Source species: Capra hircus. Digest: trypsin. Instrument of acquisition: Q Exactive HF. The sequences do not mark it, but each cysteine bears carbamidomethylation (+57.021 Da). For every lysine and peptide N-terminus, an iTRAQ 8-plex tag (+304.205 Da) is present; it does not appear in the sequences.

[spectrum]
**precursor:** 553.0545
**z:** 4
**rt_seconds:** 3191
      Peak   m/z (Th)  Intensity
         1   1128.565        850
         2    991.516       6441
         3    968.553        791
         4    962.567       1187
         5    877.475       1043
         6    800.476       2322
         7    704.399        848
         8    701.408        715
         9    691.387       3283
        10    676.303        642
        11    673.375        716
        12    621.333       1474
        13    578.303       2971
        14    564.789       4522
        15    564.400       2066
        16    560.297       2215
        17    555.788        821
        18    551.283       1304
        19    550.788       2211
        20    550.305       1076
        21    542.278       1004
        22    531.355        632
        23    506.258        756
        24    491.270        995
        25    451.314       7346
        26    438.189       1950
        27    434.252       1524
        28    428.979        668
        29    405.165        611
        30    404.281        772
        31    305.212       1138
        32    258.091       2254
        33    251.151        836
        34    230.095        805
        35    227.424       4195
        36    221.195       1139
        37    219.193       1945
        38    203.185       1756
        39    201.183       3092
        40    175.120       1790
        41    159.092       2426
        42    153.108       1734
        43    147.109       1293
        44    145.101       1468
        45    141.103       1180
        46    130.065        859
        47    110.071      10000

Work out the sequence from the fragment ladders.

The precursor ion at m/z 553.0545 carries charge 4+, so its neutral mass is 2208.189 Da.

y series (read from the C-terminus; start 19.018, water plus a proton):
y1 451.314: +432.296 = K(+304.21)
y2 564.400: +113.086 = L/I
y(n) 968.553: +404.153 = unidentified residues
From the last y ion to the intact peptide (MH+): 1240.64 = unidentified residues

b series | from N-terminus | start H+ (1.007):
b1 434.252: +433.245 = E with the terminal +304.21
b2 491.270: +57.018 = G
b3 578.303: +87.033 = S
b4 691.387: +113.084 = L/I
b5 877.475: +186.088 = W
b6 991.516: +114.041 = N
b7 1128.565: +137.049 = H

b 1128.565 plus y 968.553 differs from the neutral mass plus two protons by 113.09 = L/I

Result: EGSLWNHL<gap 404.153>LK, incomplete where a mass is shown. Read L as L or I.

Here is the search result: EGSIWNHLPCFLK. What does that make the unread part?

- PC(cam)F: calculated 404.152, observed 404.153
The whole peptide comes to 2208.198 Da, against 2208.189 measured.

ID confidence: 0.99
Labelled peaks: 451.31 is y1 +K, 564.40 is y2 +L, 968.55 is y5 +PCF, 434.25 is b1 +E, 491.27 is b2 +G, 578.30 is b3 +S, 691.39 is b4 +I, 877.48 is b5 +W, 991.52 is b6 +N, 1128.57 is b7 +H, 564.79 is b7 2+, 621.33 is b8 2+ +L, 560.30 is b3-H2O, 673.38 is b4-H2O, 555.79 is b7-H2O 2+, 550.31 is a3, 230.10 is int. PC-CO, 251.15 is int. HL, 258.09 is int. PC, 438.19 is int. WNH, 110.07 is immonium H, 159.09 is immonium W, 305.21 is tag ion